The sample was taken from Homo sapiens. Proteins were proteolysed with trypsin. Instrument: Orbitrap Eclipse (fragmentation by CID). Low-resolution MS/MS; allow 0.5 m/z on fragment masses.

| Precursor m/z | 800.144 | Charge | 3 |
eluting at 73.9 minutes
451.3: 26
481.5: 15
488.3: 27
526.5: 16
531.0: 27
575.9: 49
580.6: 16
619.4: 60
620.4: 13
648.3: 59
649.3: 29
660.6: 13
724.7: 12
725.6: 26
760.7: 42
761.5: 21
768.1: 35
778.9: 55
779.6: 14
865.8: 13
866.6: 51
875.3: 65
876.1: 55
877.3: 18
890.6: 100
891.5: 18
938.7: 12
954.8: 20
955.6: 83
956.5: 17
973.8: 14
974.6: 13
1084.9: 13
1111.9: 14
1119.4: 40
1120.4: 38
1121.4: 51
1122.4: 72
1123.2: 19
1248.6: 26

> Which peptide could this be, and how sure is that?
1. (+304.21)-WLSAEIEDVK(+304.21)PAK(+304.21), almost certain, 99%

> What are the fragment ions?
m/z 890.6: b10²⁺
m/z 619.4: y3
m/z 575.9: y5²⁺
m/z 451.3: y1
m/z 1248.6: b8
m/z 954.8: y12²⁺
m/z 526.5: y4²⁺
m/z 620.4: y3 M+1